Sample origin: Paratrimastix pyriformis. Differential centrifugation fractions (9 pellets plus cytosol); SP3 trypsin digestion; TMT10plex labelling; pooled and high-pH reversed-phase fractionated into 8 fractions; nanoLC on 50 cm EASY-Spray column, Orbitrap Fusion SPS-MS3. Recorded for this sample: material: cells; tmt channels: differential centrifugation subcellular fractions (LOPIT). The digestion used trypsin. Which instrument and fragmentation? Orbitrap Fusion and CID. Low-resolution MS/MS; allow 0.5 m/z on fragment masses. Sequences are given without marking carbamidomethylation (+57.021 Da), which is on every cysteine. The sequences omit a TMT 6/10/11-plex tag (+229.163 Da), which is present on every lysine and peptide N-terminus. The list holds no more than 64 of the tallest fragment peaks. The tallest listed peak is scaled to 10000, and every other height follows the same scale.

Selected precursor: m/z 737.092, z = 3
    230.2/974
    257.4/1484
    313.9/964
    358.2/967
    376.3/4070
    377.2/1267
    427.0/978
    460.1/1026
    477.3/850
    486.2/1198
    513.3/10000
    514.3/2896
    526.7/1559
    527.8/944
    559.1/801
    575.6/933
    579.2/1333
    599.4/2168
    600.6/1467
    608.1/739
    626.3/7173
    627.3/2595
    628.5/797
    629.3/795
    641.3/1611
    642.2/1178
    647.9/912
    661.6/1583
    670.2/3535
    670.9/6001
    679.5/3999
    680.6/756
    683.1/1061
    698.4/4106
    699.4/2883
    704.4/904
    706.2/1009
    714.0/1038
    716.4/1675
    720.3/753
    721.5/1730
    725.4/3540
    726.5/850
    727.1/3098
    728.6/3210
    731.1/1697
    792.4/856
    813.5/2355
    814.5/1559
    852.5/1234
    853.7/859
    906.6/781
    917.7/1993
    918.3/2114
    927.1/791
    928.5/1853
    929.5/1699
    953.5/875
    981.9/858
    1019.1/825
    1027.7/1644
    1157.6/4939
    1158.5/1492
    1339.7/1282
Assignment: QQIVDDGGDVTLLLHK
Estimated probability: 99%
Lower-ranked matches: none close
Elemental formula: C92[13C]8H167N23[15N]2O30
Calculated mass: 2208.2520 Da
Cleavages seen: 12 of 15
Specificity: one end was not made by the enzyme
Explained peaks: 257.4 is y2^2+, 313.9 is y3^2+, 358.2 is b1, 376.3 is y1, 377.2 is y1 13C, 427.0 is y5^2+, 477.3 is y6^2+, 486.2 is b2, 513.3 is y2, 514.3 is y2 13C, 575.6 is y14^3+ or y8-H2O^2+, 579.2 is b9^2+, 599.4 is b3, 626.3 is y3, 627.3 is y3 13C, 629.3 is b10^2+, 641.3 is y10^2+, 679.5 is b11^2+, 698.4 is b4, 721.5 is y4-H2O, 727.1 is b12-H2O^2+, 731.1 is parent-H2O^3+, 792.4 is b13^2+, 813.5 is b5, 814.5 is b5 13C, 852.5 is y5, 853.7 is y5 13C, 917.7 is b15^2+ or y15-H2O^2+, 928.5 is b6, 953.5 is y6, 1157.6 is b9, 1158.5 is b9 13C, 1339.7 is b11-H2O